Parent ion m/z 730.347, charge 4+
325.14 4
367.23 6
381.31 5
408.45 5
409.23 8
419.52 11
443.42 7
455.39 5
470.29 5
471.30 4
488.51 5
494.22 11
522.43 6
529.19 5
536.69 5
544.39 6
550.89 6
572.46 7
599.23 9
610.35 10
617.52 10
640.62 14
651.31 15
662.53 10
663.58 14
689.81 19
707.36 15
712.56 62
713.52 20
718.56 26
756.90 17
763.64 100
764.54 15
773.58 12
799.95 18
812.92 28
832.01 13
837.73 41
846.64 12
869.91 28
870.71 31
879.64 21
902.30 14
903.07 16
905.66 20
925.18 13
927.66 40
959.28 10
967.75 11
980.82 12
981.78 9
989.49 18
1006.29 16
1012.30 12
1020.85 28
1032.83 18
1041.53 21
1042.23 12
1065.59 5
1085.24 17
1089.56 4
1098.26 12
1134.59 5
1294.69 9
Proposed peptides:
  GFGFIEVEGENDVFVHFSAINQDGYK (confident)
PTMs: none
Chemical formula: C134H188N32O42
Theoretical neutral mass: 2917.3559 Da
Bond coverage: 15 of 25
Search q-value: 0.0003
Order taken from the database: G1-F4, G9-E10, F14-V15, H16-S18, Q22-D23, G24-K26
Marked peaks: 367.23: y3; 610.35: y5; 419.52: y7^2; 640.62: y11^2; 763.64: y13^2; 812.92: y14^2; 870.71: y15^2; 927.66: y16^2; 1020.85: y18^2; 1085.24: y19^2; 1134.59: y20^2; 409.23: b4; 522.43: b5; 651.31: b6; 879.64: b8; 1065.59: b10; 1294.69: b12; 1006.29: b18^2; 1041.53: b19^2; 1098.26: b20^2; 1032.83: b19-H2O^2; 381.31: a4; 837.73: y7 or y22^3

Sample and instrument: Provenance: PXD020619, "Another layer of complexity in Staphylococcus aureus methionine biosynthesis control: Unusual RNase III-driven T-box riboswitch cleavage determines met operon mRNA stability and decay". The sample material stems from Staphylococcus aureus subsp. aureus str. Newman. Experimental condition: strain: Newman; material: cells; medium: chemically defined medium without methionine; treatment: methionine addition after methionine deprivation; dose: 10 mM methionine. The protease used was trypsin. Low-resolution MS/MS; allow 0.5 m/z on fragment masses.